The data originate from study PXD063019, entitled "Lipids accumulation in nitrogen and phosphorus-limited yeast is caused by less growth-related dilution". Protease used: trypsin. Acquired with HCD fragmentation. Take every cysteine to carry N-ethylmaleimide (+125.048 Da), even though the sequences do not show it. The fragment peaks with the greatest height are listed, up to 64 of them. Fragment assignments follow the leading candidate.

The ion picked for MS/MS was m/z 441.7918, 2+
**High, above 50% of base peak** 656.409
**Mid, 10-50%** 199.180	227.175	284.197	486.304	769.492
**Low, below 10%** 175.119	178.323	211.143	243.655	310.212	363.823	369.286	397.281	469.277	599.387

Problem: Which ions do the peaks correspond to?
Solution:
m/z 175.119: y1
m/z 486.304: y4
m/z 243.655: y4++
m/z 599.387: y5
m/z 656.409: y6
m/z 769.492: y7
m/z 227.175: b2
m/z 284.197: b3
m/z 397.281: b4
m/z 469.277: y4-NH3
m/z 199.180: a2
m/z 369.286: a4
m/z 211.143: int(LP)

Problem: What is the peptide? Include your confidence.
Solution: ILGLPLTR
Confidence: 0.99
Next best: none

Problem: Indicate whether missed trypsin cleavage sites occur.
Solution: None present.

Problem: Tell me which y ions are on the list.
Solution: y1, y4, y5, y6 and y7.

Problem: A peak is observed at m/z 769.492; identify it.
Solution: The signal at m/z 769.492 corresponds to y7, namely the last 7 residues (LGLPLTR), charge 1+.